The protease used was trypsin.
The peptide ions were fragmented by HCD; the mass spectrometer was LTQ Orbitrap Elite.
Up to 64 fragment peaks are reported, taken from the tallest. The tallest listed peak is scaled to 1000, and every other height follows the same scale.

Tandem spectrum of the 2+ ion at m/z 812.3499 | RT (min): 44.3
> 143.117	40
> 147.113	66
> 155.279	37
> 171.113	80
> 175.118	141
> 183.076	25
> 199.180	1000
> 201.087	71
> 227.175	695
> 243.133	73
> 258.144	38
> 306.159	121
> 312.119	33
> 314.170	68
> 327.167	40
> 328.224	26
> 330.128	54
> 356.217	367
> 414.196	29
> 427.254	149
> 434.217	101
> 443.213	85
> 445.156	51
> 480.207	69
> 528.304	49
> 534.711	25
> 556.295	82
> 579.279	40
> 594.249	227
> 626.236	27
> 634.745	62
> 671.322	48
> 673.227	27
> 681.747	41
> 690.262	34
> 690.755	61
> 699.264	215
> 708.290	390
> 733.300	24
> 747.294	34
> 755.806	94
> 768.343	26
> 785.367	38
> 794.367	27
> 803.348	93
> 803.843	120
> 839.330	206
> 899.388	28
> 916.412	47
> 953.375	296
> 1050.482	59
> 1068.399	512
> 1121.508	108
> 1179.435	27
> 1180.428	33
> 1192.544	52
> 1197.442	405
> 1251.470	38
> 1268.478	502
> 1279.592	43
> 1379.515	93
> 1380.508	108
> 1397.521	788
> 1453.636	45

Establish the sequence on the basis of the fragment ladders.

The precursor sits at m/z 812.3499 with charge 2+, so the neutral mass is 1622.685 Da.

Stepping through the y ions from the C-terminus, beginning from water plus a proton (19.018):
y1 175.118: +156.100 = R
y2 306.159: +131.041 = M
y3 434.217: +128.058 = Q
y4 594.249: +160.032 = C(+57.02)
y5 708.290: +114.041 = N
y6 839.330: +131.040 = M
y7 953.375: +114.045 = N
y8 1068.399: +115.024 = D
y9 1197.442: +129.043 = E
y10 1268.478: +71.036 = A
y11 1397.521: +129.043 = E
Spacing between the final y ion and MH+: 226.17 = a mass that would fit L/I + L/I

b-ion series, N-terminus onward, starting at 1.007 (a proton):
b2 227.175: +226.168 = a mass that would fit L/I + L/I
b3 356.217: +129.042 = E
b4 427.254: +71.037 = A
b5 556.295: +129.041 = E
b6 671.322: +115.027 = D
b7 785.367: +114.045 = N
b8 916.412: +131.045 = M

These steps get as far as <226.168>EAEDNMNC[+57.0215]QMR, leaving the gaps open.

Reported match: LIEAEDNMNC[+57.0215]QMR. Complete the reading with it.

226.168 = LI (calculated 226.168)
Whole peptide: calculated 1622.685 Da, measured 1622.685.

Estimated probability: 0.99
Interpreted peaks: 175.118 -> y1, 306.159 -> y2, 434.217 -> y3, 594.249 -> y4, 708.290 -> y5, 839.330 -> y6, 953.375 -> y7, 1068.399 -> y8, 1197.442 -> y9, 1268.478 -> y10, 634.745 -> y10^2+, 1397.521 -> y11, 699.264 -> y11^2+, 755.806 -> y12^2+, 227.175 -> b2, 356.217 -> b3, 427.254 -> b4, 556.295 -> b5, 671.322 -> b6, 785.367 -> b7, 916.412 -> b8, 1179.435 -> y9-18, 626.236 -> y10-17^2+, 1379.515 -> y11-18, 690.262 -> y11-18^2+, 690.755 -> y11-17^2+, 747.294 -> y12-17^2+, 768.343 -> b7-17, 899.388 -> b8-17, 199.180 -> a2, 328.224 -> a3, 528.304 -> a5, 803.348 -> p-18^2+, 183.076 -> internal EA-18, 201.087 -> internal EA, 243.133 -> internal IE, 312.119 -> internal EAE-18, 314.170 -> internal IEA, 330.128 -> internal EAE, 443.213 -> internal IEAE, 445.156 -> internal EAED, 803.843 -> p-18^2+ iso1, 1180.428 -> y9-18 iso1, 1380.508 -> y11-18 iso1